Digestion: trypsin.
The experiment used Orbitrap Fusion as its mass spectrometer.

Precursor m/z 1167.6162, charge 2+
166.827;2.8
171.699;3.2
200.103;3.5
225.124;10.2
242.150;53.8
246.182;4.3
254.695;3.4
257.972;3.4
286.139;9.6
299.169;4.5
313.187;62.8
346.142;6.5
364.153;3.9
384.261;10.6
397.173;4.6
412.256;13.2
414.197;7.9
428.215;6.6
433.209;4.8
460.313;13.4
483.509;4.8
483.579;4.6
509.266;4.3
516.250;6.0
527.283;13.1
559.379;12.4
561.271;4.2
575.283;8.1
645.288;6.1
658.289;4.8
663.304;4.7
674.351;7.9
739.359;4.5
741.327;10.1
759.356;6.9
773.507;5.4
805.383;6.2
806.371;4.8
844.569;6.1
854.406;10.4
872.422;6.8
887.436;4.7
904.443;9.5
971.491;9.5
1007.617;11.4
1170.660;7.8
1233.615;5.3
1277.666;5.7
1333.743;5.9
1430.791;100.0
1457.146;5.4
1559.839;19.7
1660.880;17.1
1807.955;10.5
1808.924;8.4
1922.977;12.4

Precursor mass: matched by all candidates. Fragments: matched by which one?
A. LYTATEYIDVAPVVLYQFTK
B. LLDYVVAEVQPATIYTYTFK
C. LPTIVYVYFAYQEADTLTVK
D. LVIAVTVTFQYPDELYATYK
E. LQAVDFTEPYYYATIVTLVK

The answer is E, LQAVDFTEPYYYATIVTLVK. Count the b and y ions that match: 0 for A, 0 for B, 2 for C, 1 for D and 17 for E.

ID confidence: confident, 99%
Interpreted peaks: y2 (246.182), y4 (460.313), y5 (559.379), y7 (773.507), y9 (1007.617), y11 (1333.743), y12 (1430.791), y13 (1559.839), y14 (1660.880), y15 (1807.955), y16 (1922.977), b2 (242.150), b3 (313.187), b4 (412.256), b5 (527.283), b6 (674.351), b8 (904.443), b2-NH3 (225.124), b5-H2O (509.266), a4 (384.261), internal QA (200.103), internal AVD (286.139), internal QAV (299.169), internal DFT-H2O (346.142), internal DFT (364.153), internal QAVD (414.197), internal AVDF (433.209), internal PYYYA (658.289)